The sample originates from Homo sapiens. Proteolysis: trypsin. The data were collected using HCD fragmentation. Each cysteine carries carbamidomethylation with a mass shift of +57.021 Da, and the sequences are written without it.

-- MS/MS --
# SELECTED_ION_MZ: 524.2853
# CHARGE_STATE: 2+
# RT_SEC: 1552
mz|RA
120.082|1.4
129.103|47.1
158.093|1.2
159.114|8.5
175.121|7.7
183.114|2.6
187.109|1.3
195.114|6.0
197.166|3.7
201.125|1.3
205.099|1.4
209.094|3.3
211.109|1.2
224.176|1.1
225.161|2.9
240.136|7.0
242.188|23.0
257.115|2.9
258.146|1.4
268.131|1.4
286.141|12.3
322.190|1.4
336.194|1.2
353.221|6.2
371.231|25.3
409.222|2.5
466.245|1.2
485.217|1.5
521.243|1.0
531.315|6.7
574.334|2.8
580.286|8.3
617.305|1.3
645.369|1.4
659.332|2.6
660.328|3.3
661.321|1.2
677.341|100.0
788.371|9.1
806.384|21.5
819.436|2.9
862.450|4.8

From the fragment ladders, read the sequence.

With a charge of 2+, the precursor at m/z 524.2853 amounts to 1046.556 Da as a neutral molecule.

The y ladder begins at 19.018 (water plus a proton) and is read from the C-terminus:
y1 175.121: +156.103 = R
y2 322.190: +147.069 = F
y3 409.222: +87.032 = S
y4 466.245: +57.023 = G
y 580.286: +114.041 = tentatively N, or G + G
y 677.341: +97.055 = P
y 806.384: +129.043 = E
Difference between MH+ and the last y ion: 241.18 = perhaps K + L/I (order unknown)

b ions, from the N-terminus, starting at a proton (1.007):
b2 242.188: +241.181 = perhaps K + L/I (order unknown)
b3 371.231: +129.043 = E

These singly charged ions give only part of the sequence: <241.181>EP<114.041>GSFR.

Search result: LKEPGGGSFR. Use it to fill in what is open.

241.181: LK, 241.179 by calculation
114.041: GG, 114.043 by calculation
Whole peptide: calculated 1046.551 Da, measured 1046.556.

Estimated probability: 99%
Fragment assignments: 120.082 -> immonium F; 158.093 -> y1-17; 175.121 -> y1; 224.176 -> b2-18; 225.161 -> b2-17; 240.136 -> KE-18 internal; 242.188 -> b2; 258.146 -> KE internal; 322.190 -> y2; 353.221 -> b3-18; 371.231 -> b3; 409.222 -> y3; 466.245 -> y4; 580.286 -> y6; 659.332 -> y7-18; 677.341 -> y7; 788.371 -> y8-18; 806.384 -> y8